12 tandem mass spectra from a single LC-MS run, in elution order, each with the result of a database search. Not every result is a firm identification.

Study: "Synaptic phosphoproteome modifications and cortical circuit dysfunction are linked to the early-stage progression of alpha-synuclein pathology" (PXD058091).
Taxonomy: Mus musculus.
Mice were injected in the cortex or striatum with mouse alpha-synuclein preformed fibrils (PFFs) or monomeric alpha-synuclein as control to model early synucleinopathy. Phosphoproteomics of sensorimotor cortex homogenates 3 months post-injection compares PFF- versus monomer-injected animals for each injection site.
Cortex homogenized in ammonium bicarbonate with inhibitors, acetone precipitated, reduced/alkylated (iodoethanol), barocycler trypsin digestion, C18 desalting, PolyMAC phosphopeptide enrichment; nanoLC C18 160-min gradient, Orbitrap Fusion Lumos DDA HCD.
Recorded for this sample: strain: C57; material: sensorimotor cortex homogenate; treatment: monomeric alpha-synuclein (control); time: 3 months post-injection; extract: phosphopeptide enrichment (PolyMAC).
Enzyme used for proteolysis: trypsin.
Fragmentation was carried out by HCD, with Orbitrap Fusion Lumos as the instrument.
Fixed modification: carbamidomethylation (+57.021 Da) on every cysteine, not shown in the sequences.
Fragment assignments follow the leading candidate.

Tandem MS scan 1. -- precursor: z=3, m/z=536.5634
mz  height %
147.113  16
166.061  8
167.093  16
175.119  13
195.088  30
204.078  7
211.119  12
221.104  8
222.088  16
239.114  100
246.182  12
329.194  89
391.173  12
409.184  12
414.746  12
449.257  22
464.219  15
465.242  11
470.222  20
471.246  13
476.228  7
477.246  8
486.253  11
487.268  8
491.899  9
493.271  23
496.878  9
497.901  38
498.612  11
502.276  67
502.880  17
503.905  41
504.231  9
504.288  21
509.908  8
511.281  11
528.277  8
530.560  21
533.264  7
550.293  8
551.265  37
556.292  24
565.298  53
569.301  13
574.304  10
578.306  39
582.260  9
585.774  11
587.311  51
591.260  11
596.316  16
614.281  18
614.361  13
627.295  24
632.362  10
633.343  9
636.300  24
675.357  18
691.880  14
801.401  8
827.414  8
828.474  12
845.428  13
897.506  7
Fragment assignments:
- y1 +R, 175.119
- y3 +PG, 329.194
- y10^2+, 551.265
- y13^3+ +HTS[Phospho], 502.880
- b2 +TH, 239.114
- y10-H3PO4^2+, 502.276
- y11-H3PO4^2+, 585.774
- y12-H3PO4^2+, 636.300
- b2-H2O, 221.104
- b4-H3PO4, 409.184
- b9-H2O^2+, 504.231
- b11-H3PO4^2+, 591.260
- a2, 211.119
- prec-H3PO4^3+, 503.905
- prec-H2O^3+, 530.560
Candidate: THTS[Phospho]PPRAPSS[Phospho]PGR (65%); or THTS[Phospho]PPRAPS[Phospho]SPGR (25%)
Positional isomers that this scan does not fully resolve.

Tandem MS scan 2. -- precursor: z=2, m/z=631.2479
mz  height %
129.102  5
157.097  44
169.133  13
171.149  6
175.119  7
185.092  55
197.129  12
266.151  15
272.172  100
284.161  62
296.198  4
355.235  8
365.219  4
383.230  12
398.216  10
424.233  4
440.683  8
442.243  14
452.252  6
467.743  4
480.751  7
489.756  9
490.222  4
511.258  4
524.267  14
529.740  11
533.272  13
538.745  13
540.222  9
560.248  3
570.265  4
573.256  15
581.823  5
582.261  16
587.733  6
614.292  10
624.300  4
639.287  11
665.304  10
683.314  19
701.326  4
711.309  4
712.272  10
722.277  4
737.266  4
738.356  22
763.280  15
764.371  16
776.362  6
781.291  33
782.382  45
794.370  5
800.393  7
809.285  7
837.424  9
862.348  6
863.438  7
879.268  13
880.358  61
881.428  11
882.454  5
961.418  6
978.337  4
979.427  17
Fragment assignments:
- y1 +R, 175.119
- y2 +P, 272.172
- y4 +TS[Phospho], 540.222
- y6 +GD, 712.272
- y7 +S[Phospho], 879.268
- y8 +V, 978.337
- y10^2+ +PV, 587.733
- b2 +SP, 185.092
- b3 +V, 284.161
- b4 +V, 383.230
- b7 +S[Phospho]GD, 722.277
- y4-H3PO4, 442.243
- y6-H3PO4, 614.292
- y7-H3PO4, 781.291
- y8-H3PO4, 880.358
- y8-H3PO4^2+, 440.683
- y9-H3PO4, 979.427
- y9-H3PO4^2+, 490.222
- y10-H3PO4^2+, 538.745
- b3-H2O, 266.151
- b4-H2O, 365.219
- b5-H3PO4, 452.252
- b7-H3PO4, 624.300
- a2, 157.097
- a4, 355.235
- prec-H3PO4^2+, 582.261
- internal-PV-CO, 169.133
- internal-PV, 197.129
- internal-PVV, 296.198
Candidate: SPVVS[Phospho]GDTS[Phospho]PR (95%)
Formula: C45H78N14O24P2 | Calculated monoisotopic mass: 1260.4789 Da | Mass error: +1.9 ppm | Share of listed intensity explained: 63% | Cleavages seen: 8 of 10

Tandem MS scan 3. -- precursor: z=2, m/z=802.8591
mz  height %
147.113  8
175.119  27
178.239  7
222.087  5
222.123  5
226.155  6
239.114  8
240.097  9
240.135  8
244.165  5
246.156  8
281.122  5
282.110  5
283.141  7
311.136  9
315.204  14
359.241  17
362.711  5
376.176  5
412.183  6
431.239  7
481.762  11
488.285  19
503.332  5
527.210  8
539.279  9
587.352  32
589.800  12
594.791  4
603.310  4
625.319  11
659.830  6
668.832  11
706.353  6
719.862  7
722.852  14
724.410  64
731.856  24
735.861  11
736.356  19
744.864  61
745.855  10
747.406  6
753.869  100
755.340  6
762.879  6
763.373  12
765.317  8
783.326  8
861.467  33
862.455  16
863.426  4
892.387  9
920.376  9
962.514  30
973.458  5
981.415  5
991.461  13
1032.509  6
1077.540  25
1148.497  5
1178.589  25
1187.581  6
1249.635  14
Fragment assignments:
- y1 +R, 175.119
- y2 +A, 246.156
- y3 +L, 359.241
- y4 +E, 488.285
- y5 +V, 587.352
- y6 +H, 724.410
- y7 +H, 861.467
- y7^2+, 431.239
- y8 +T, 962.514
- y8^2+, 481.762
- y9 +D, 1077.540
- y9^2+, 539.279
- y10 +T, 1178.589
- y10^2+, 589.800
- y11 +A, 1249.635
- y11^2+, 625.319
- y12^2+ +S, 668.832
- y12-H2O^2+, 659.830
- b8-H3PO4, 783.326
- b9-H3PO4, 920.376
- b11-H3PO4, 1148.497
- prec-H3PO4^2+, 753.869
- internal-TH, 239.114
Candidate: S[Phospho]TSATDTHHVELAR (45%); or STS[Phospho]ATDTHHVELAR (30%); or ST[Phospho]SATDTHHVELAR (25%)
Positional isomers that this scan does not fully resolve.

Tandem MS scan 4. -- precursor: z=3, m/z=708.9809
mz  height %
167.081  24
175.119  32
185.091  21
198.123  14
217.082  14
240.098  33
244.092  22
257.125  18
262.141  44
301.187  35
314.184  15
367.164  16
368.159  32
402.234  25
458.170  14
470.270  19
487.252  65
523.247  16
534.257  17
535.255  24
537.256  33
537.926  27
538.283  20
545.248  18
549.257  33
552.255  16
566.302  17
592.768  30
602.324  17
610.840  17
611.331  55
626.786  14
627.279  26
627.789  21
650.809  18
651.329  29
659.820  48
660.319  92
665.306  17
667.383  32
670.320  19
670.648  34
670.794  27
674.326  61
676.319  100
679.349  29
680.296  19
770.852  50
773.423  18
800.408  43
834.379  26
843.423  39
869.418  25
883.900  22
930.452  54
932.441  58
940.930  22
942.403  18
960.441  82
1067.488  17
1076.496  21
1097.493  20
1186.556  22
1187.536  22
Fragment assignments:
- y2 +DK, 262.141
- y4 +PQ, 487.252
- b2 +SP, 185.091
- b5 +RPQ, 566.302
- b7 +SF, 800.408
- b8 +C, 960.441
- b9 +H, 1097.493
- b9^2+, 549.257
- b10^2+ +S, 592.768
- y8-H3PO4, 843.423
- y9-H3PO4, 930.452
- y10-H3PO4^2+, 534.257
- b2-H2O, 167.081
- b11-H3PO4^2+, 627.279
- b12-H3PO4^2+, 670.794
- b14-H3PO4^2+, 770.852
- b17-H3PO4^2+, 940.930
- a8, 932.441
- prec-H3PO4^3+, 676.319
Candidate: SPRPQSFCHSS[Phospho]SISPQDK (45%); or SPRPQSFCHSSSIS[Phospho]PQDK (30%); or SPRPQSFCHSSS[Phospho]ISPQDK (20%)
Positional isomers that this scan does not fully resolve.

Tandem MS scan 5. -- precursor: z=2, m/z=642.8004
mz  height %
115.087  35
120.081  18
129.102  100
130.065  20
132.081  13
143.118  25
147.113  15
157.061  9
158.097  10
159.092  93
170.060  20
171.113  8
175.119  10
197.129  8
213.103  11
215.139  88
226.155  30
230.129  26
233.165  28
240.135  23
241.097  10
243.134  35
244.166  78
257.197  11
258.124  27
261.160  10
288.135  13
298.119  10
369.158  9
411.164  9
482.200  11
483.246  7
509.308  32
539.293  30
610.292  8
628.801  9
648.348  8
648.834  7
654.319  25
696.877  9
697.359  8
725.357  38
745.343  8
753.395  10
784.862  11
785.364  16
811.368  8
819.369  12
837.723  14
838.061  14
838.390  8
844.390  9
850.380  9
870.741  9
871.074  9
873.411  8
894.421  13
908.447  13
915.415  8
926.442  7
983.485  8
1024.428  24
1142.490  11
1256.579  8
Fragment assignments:
- y1 +K, 147.113
- y5, 509.308
- y8 +SSS[Phospho], 850.380
- y10 +SS, 1024.428
- b2 +LF, 261.160
- y1-H2O, 129.102
- y10-H3PO4, 926.442
- a2, 233.165
- imm(F), 120.081
Candidate: LFSSSSS[Phospho]PPPAK (45%); or LFSSS[Phospho]SSPPPAK (15%); or LFSSSS[Phospho]SPPPAK (10%); or LFSS[Phospho]SSSPPPAK (5%)
Positional isomers that this scan does not fully resolve.

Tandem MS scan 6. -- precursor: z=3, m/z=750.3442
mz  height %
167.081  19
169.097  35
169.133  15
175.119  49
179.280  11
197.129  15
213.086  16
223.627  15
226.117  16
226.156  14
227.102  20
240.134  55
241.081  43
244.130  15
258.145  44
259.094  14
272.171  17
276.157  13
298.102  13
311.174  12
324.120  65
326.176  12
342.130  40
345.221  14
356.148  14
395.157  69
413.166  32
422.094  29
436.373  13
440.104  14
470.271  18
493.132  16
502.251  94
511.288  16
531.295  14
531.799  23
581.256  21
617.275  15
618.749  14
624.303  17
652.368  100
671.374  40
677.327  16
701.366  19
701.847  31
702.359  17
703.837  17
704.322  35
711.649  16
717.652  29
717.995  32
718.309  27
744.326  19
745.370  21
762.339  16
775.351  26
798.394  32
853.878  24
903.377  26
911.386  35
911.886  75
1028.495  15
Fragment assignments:
- y2 +EK, 276.157
- y4 +PE, 502.251
- y5 +D, 617.275
- y6 +S, 704.322
- y7 +A, 775.351
- y13^2+, 677.327
- b2 +[Acetyl]-SE, 259.094
- b10^2+, 581.256
- y2-H2O, 258.145
- b2-H2O, 241.081
- b7-H3PO4, 798.394
- prec-H2O^3+, 744.326
- internal-PAA, 240.134
- internal-DPE-H2O, 324.120
- internal-DPE, 342.130
- internal-PEE, 356.148
Candidate: [Acetyl]-SELNTKT[Phospho]PPAANQASDPEEK (65%); or [Acetyl]-SELNT[Phospho]KTPPAANQASDPEEK (20%)
Positional isomers that this scan does not fully resolve.

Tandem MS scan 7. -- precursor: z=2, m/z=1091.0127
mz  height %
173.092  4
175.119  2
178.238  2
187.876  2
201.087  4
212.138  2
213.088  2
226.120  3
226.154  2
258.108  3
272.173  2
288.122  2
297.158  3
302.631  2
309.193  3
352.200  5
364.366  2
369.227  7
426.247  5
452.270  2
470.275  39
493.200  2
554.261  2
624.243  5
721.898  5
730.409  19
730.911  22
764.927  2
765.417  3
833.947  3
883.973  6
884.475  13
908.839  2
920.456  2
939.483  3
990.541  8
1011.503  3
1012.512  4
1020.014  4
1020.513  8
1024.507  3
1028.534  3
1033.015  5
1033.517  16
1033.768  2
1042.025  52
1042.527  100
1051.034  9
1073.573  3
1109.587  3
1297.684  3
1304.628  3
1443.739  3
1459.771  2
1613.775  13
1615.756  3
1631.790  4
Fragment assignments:
- y1 +R, 175.119
- y2 +P, 272.173
- y3 +P, 369.227
- y4 +T, 470.275
- y14^2+, 730.409
- y3-NH3, 352.200
- y14-NH3^2+, 721.898
- y15-H3PO4^2+, 764.927
- y17-H3PO4^2+, 883.973
- b7-H3PO4, 624.243
- b17-H3PO4, 1613.775
- prec-H3PO4^2+, 1042.025
- y14^2+ 13C, 730.911
- y17-H3PO4^2+ 13C, 884.475
- prec-H3PO4^2+ 13C, 1042.527
Candidate: SGGDTHS[Phospho]PPRGLGPSIDTPPR (85%)
Formula: C88H142N29O34P | Calculated monoisotopic mass: 2180.0012 Da | Mass error: +4.4 ppm | Share of listed intensity explained: 67% | Cleavages seen: 5 of 20

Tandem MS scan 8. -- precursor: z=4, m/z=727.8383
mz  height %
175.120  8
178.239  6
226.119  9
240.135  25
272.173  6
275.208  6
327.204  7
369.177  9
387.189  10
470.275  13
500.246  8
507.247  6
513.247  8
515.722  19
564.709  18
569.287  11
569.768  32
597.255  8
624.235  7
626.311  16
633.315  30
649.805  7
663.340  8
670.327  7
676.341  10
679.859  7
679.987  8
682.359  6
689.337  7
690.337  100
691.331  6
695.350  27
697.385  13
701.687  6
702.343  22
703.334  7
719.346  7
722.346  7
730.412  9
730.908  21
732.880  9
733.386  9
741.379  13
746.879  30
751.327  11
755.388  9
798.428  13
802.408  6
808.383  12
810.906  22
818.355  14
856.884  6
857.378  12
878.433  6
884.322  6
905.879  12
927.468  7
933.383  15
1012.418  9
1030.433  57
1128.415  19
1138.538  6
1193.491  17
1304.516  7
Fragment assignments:
- y2 +KK, 275.208
- y6, 697.385
- y7 +T, 798.428
- y8 +E, 927.468
- b3 +EKE, 387.189
- b2-H2O, 240.135
- b3-H2O, 369.177
- b11-H2O^2+, 649.805
- prec-H3PO4^4+, 703.334
Candidate: EKEPTKPLES[Phospho]PTS[Phospho]PVSNETTSSFKK (30%); or EKEPT[Phospho]KPLES[Phospho]PTSPVSNETTSSFKK (10%); or EKEPTKPLES[Phospho]PTSPVS[Phospho]NETTSSFKK (5%); or EKEPTKPLES[Phospho]PT[Phospho]SPVSNETTSSFKK (5%)
Positional isomers that this scan does not fully resolve.

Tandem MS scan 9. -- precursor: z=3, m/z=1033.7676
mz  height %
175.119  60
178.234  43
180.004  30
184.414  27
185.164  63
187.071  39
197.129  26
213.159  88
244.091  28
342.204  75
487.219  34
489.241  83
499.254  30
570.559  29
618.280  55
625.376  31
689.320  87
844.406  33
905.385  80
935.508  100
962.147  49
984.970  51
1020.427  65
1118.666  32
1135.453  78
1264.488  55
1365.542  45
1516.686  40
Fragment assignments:
- y1 +R, 175.119
- y4 +QGE, 489.241
- y5 +E, 618.280
- y6 +A, 689.320
- y8 +SE, 905.385
- y9 +D, 1020.427
- y10 +D, 1135.453
- y11 +E, 1264.488
- y12 +T, 1365.542
- b2 +LV, 213.159
- b3 +E, 342.204
- b9-H3PO4, 935.508
- a2, 185.164
- internal-GE, 187.071
- internal-PV, 197.129
Candidate: LVELPVSS[Phospho]QPSAEDSDTEDDSEAEQGER (35%); or LVELPVS[Phospho]SQPSAEDSDTEDDSEAEQGER (30%); or LVELPVSSQPS[Phospho]AEDSDTEDDSEAEQGER (10%); or LVELPVSSQPSAEDS[Phospho]DTEDDSEAEQGER (10%)
Positional isomers that this scan does not fully resolve.

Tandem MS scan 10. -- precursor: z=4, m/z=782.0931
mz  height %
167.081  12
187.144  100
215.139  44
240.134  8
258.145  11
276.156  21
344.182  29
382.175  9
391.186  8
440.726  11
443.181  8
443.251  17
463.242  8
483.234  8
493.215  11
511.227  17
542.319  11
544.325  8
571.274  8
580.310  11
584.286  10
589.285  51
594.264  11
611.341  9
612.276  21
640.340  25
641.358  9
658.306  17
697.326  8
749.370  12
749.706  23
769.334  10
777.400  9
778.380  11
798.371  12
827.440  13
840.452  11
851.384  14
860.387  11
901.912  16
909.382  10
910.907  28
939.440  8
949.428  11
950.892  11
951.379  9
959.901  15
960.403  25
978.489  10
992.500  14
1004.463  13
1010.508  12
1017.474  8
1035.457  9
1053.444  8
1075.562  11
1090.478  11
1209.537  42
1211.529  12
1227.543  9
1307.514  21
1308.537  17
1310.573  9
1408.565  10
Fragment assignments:
- y2 +EK, 276.156
- y3 +D, 391.186
- y5 +PT, 589.285
- y10, 1307.514
- y11 +T, 1408.565
- y16^2+, 909.382
- y17^2+ +T, 959.901
- b2 +TL, 215.139
- b3 +E, 344.182
- b4 +V, 443.251
- b5 +V, 542.319
- y2-H2O, 258.145
- y5-H2O, 571.274
- y6-H3PO4, 658.306
- y8-H3PO4, 949.428
- y10-H3PO4, 1209.537
- y11-H3PO4, 1310.573
- y16-H3PO4^2+, 860.387
- y17-H3PO4^2+, 910.907
- y17-H2O^2+, 950.892
- y17-NH3^2+, 951.379
- b6-H3PO4, 611.341
- b10-H3PO4, 1010.508
- b10-H2O, 1090.478
- a2, 187.144
- internal-PTDE, 443.181
- y17^2+ 13C, 960.403
Candidate: TLEVVS[Phospho]PSQSVTGSAGHTPYYQS[Phospho]PTDEK (80%); or TLEVVSPS[Phospho]QSVTGSAGHTPYYQS[Phospho]PTDEK (15%)
Positional isomers that this scan does not fully resolve.

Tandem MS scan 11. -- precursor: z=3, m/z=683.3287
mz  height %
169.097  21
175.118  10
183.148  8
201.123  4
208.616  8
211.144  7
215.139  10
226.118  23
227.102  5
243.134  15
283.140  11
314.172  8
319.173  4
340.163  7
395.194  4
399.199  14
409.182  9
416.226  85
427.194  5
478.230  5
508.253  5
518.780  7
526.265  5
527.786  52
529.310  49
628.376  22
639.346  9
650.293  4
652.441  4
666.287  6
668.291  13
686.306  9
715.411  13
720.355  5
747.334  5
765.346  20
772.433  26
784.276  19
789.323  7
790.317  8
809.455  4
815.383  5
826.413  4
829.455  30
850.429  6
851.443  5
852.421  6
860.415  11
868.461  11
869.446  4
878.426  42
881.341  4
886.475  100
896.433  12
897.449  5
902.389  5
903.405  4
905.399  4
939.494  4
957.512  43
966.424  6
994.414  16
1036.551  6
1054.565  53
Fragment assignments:
- y1 +R, 175.118
- y3 +GS, 319.173
- y4 +P, 416.226
- y4^2+, 208.616
- y5 +L, 529.310
- y6 +V, 628.376
- y7 +S, 715.411
- y8 +G, 772.433
- y9 +G, 829.455
- y10 +G, 886.475
- y11 +A, 957.512
- y12 +P, 1054.565
- y12^2+, 527.786
- b2 +LE, 243.134
- b3 +A, 314.172
- b7, 784.276
- b9 +PL, 994.414
- y4-NH3, 399.199
- y10-H2O, 868.461
- y10-NH3, 869.446
- y11-H2O, 939.494
- y12-H2O, 1036.551
- y12-H2O^2+, 518.780
- b7-H3PO4, 686.306
- b9-H3PO4, 896.433
- a2, 215.139
- a9, 966.424
- internal-PA, 169.097
- internal-PL-CO, 183.148
- internal-PL, 211.144
- internal-PAG, 226.118
- internal-PAGG, 283.140
- internal-PAGGG, 340.163
- internal-PAGGGS, 427.194
Candidate: LEAS[Phospho]TSDPLPAGGGSVLPGSR (40%); or LEASTS[Phospho]DPLPAGGGSVLPGSR (35%); or LEAST[Phospho]SDPLPAGGGSVLPGSR (20%)
Positional isomers that this scan does not fully resolve.

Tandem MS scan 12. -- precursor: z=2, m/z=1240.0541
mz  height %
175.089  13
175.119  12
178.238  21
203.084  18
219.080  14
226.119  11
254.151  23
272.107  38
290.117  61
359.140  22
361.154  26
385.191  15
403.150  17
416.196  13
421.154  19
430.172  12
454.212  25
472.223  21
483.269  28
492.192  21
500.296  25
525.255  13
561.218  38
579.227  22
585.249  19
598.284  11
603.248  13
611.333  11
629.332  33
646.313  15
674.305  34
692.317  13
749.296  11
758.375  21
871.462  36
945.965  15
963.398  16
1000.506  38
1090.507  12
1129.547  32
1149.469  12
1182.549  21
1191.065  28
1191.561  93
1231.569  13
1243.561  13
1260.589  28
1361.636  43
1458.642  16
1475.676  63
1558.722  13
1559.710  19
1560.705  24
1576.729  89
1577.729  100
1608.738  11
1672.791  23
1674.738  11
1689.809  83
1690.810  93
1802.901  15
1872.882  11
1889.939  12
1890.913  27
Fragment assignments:
- b2 +AM, 203.084
- b3 +S, 290.117
- b4 +M, 421.154
- b5 +A, 492.192
- b6 +S, 579.227
- b7 +I, 692.317
- y4-H3PO4, 500.296
- y5-H3PO4, 629.332
- y6-H3PO4, 758.375
- y7-H3PO4, 871.462
- y8-H3PO4, 1000.506
- y9-H3PO4, 1129.547
- y10-H3PO4, 1260.589
- y11-H3PO4, 1361.636
- y12-H3PO4, 1475.676
- y13-H3PO4, 1576.729
- y14-H3PO4, 1689.809
- y15-H3PO4, 1802.901
- y16-H3PO4, 1889.939
- b3-H2O, 272.107
- b4-H2O, 403.150
- b6-H2O, 561.218
- b7-H2O, 674.305
- a2, 175.089
- prec-H3PO4^2+, 1191.065
- internal-MS, 219.080
- y13-H3PO4 13C, 1577.729
- y14-H3PO4 13C, 1690.810
Candidate: AMSMASILTNTMEELEES[Phospho]RQK (99%)
Formula: C97H168N27O40PS3 | Calculated monoisotopic mass: 2478.0842 Da | Mass error: +3.8 ppm | Share of listed intensity explained: 61% | Cleavages seen: 6 of 20